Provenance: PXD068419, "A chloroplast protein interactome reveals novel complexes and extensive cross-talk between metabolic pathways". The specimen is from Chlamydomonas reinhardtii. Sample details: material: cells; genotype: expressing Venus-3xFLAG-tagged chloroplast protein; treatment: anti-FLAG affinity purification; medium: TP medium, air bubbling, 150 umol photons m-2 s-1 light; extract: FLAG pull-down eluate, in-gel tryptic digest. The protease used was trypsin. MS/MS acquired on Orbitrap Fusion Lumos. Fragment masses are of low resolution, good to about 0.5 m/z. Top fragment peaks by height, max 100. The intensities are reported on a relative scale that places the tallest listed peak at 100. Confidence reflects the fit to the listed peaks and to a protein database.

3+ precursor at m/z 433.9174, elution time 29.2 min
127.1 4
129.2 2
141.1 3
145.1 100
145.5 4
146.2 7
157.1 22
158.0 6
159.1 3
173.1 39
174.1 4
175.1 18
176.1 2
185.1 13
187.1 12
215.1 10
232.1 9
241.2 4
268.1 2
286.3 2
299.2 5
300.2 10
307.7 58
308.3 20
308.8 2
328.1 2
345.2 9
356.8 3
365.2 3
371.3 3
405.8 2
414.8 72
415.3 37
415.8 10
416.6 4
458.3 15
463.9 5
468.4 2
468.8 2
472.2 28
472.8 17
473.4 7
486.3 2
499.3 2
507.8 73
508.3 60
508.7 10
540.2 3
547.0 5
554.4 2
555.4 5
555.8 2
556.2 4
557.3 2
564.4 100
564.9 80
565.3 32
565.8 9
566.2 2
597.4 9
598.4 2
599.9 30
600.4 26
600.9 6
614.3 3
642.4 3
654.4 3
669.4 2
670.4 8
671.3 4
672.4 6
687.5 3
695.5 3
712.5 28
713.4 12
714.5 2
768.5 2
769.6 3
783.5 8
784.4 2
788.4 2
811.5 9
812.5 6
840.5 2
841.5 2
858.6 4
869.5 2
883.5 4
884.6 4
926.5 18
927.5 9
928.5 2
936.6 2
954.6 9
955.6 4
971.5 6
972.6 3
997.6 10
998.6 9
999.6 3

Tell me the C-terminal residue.
Arginine [R].

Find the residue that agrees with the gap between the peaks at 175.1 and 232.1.
With a residue mass of 57.0, glycine (G) matches the gap of 57.0.

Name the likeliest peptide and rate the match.
TALADVDRLIGR
Posterior probability: 99%

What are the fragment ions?
a_2 145.1; y_1-H2O 157.1; b_2 173.1; y_1 175.1; y_2-NH3 215.1; y_2 232.1; y_5²⁺ 307.7; y_3 345.2; y_6²⁺ 365.2; y_7²⁺ 414.8; y_4 458.3; b_5 or y_8²⁺ 472.2; y_9²⁺ 507.8; y_10²⁺ 564.4; y_5-NH3 597.4; y_5-NH3 isotope 598.4; y_11²⁺ 599.9; y_5 614.3; y_6-NH3 712.5; y_6-NH3 isotope 713.4; y_7-NH3 811.5; y_7-NH3 isotope 812.5; y_8-NH3 926.5; y_8-NH3 isotope 927.5; y_9-NH3 997.6

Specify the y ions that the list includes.
y1, y2, y3, y4, y5, y6, y7, y9, y10 and y11.

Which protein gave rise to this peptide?
RNA helicase (CHLRE_17g727700v5, A0A2K3CQR4), residues 573 to 584.

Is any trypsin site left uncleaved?
Total missed: 1 (after R8).